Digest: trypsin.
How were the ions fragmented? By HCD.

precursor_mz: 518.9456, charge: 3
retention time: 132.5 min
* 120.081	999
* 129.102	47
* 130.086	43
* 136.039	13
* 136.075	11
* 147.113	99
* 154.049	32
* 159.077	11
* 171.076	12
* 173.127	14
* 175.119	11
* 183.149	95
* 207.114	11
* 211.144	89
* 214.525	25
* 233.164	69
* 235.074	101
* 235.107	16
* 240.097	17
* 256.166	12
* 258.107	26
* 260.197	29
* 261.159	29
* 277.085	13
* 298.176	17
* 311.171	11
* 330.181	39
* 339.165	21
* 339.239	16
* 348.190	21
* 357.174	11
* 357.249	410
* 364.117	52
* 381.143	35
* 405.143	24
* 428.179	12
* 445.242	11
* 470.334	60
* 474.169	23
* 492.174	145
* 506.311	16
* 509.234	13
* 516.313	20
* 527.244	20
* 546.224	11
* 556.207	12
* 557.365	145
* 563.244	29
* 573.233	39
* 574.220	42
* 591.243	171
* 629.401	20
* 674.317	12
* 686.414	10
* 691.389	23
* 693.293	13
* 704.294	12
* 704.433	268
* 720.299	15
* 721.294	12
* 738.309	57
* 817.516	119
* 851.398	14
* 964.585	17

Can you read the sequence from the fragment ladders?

A precursor at m/z 518.9456 with charge 3+ means a neutral mass of 1553.815 Da.

y series read C-terminus first; origin at water plus a proton (19.018):
y1 147.113: +128.095 = K
y2 260.197: +113.084 = L/I
y3 357.249: +97.052 = P
y4 470.334: +113.085 = L/I
y5 557.365: +87.031 = S
y6 704.433: +147.068 = F
y7 817.516: +113.083 = L/I
y8 964.585: +147.069 = F
MH+ minus the last y ion: 590.24 = a gap that this step does not resolve

b ions read from the N-terminal end; the starting point is a proton (1.007):
b2 235.074: +234.067 = tentatively M(+15.99) + S, order unknown
b3 364.117: +129.043 = E
b4 492.174: +128.057 = Q
b5 591.243: +99.069 = V
b6 738.309: +147.066 = F
b7 851.398: +113.089 = L/I

Putting the steps together: {234.067}EQVFLFSLPLK. This is not a full sequence. Any L could be I.

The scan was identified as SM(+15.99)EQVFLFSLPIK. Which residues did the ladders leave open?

234.067: SM(+15.99), 234.067 by calculation
Its calculated mass is 1553.816 Da, and the precursor gives 1553.815.

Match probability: 0.99
What each peak is: y1 = 147.113, y2 = 260.197, y3 = 357.249, y4 = 470.334, y5 = 557.365, y6 = 704.433, y7 = 817.516, y8 = 964.585, b2 = 235.074, b3 = 364.117, b4 = 492.174, b5 = 591.243, b6 = 738.309, b7 = 851.398, y1-H2O = 129.102, y1-NH3 = 130.086, y3-H2O = 339.239, b2-CH4SO = 171.076, b4-CH4SO = 428.179, b4-H2O = 474.169, b5-CH4SO = 527.244, b5-H2O = 573.233, b5-NH3 = 574.220, b6-CH4SO = 674.317, b6-H2O = 720.299, int(LP-CO) = 183.149, int(FS-CO) = 207.114, int(LP) = 211.144, int(FL-CO) = 233.164, int(FS) = 235.107, int(EQ-H2O) = 240.097, int(EQ) = 258.107, int(FL) = 261.159, int(M(+15.99)E) = 277.085, int(SLP) = 298.176, int(LFS-H2O) = 330.181, int(EQV-H2O) = 339.165, int(LFS) = 348.190, int(EQV) = 357.174, int(M(+15.99)EQ) = 405.143, int(FSLP) = 445.242, immonium F = 120.081